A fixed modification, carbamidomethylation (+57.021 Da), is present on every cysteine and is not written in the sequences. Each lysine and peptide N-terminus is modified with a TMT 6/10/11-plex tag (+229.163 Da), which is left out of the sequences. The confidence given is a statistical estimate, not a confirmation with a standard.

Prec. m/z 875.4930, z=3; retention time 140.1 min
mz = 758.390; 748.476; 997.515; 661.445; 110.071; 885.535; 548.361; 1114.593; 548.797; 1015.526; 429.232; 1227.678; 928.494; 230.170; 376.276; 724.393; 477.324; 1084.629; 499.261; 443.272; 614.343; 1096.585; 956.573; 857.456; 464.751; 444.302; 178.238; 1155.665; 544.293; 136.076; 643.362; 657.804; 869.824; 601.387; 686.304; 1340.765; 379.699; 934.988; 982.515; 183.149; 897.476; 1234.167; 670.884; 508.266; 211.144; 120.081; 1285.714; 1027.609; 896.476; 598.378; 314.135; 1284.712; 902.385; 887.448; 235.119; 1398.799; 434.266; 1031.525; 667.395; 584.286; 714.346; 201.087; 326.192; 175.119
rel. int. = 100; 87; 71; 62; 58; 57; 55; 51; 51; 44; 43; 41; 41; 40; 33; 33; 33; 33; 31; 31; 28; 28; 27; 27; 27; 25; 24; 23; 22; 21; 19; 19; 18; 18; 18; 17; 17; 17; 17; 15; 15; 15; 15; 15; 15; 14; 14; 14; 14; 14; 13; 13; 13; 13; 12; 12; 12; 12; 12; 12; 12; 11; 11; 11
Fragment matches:
ion	m/z
y1 +K	376.276
y2 +T	477.324
y3 +A	548.361
y4 +L	661.445
y5 +S	748.476
y6 +H	885.535
y6 2+	443.272
y7 +A	956.573
y8 +A	1027.609
y9 +G	1084.629
y10 +A	1155.665
y11 +E	1284.712
b3 +EGQ	544.293
b4 +V	643.362
b5 +D	758.390
b6 +V	857.456
b7 +A	928.494
b8 +S	1015.526
b9 +V	1114.593
b10 +L	1227.678
b11 +L	1340.765
b18 2+	982.515
y6-H2O 2+	434.266
b8-H2O	997.515
b9-H2O	1096.585
parent-NH3 3+	869.824
internal-EA	201.087
Imm-H	110.071
intact tag	230.170
y11 M+1	1285.714
What it could be:
- EGQVDVASVLLEAGAAHSLATK, 0.99
Mods: only the fixed ones; Precursor error: -0.6 ppm; Bond coverage: 19 of 21; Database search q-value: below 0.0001; Organism: Felis catus

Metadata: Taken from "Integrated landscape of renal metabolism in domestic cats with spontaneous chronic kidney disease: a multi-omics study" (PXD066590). Species of origin: Felis catus. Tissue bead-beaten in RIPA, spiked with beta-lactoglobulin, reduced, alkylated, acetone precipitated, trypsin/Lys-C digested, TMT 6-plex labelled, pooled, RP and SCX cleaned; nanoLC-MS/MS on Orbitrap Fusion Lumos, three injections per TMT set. Sample details: material: kidney medulla. Digestion: trypsin. Instrument | Orbitrap Fusion Lumos.